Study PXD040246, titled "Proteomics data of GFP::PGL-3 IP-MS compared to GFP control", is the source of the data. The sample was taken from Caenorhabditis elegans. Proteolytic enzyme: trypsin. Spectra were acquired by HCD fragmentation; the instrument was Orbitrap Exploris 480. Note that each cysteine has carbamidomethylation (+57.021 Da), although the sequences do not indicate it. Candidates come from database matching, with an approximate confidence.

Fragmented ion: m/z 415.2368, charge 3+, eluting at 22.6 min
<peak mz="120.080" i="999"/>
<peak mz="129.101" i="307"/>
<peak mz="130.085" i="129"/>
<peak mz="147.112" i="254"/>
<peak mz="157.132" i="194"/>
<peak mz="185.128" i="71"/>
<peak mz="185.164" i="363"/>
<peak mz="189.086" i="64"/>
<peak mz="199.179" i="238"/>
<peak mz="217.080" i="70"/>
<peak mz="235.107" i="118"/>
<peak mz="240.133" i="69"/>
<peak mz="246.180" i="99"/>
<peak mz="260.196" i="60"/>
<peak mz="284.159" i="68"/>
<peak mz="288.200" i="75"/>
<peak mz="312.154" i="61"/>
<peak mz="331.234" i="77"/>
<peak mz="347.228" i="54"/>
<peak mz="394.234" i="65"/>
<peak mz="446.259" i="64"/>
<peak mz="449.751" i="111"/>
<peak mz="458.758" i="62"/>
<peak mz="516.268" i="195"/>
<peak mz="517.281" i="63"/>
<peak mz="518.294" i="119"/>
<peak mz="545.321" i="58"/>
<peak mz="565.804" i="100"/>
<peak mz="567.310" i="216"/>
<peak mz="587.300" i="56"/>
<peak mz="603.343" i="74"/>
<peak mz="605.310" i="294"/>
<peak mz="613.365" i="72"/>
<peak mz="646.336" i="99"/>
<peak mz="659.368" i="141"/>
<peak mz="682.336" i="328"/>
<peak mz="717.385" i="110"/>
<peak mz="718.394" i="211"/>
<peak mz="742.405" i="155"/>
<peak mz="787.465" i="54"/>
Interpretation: LVDEKNVDALK
Posterior probability: 0.90
Lower-ranked matches: nothing close
PTMs: none
Elemental formula: C54H94N14O19
Calculated mass: 1242.6820 Da
Bonds covered: 10 of 10
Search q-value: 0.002
Measured neutral mass: 1242.689 Da
Labelled peaks:
  185.164 a2
  682.336 b6-NH3
  129.101 y1-H2O
  147.112 y1
  567.310 b5-H2O
  516.268 y9^2
  659.368 y6
  130.085 y1-NH3
  449.751 y8-H2O^2
  565.804 y10^2
  331.234 y3
  284.159 b5-H2O^2
  394.234 y7^2
  446.259 y4
  458.758 y8^2
  260.196 y2
  545.321 y5
  787.465 y7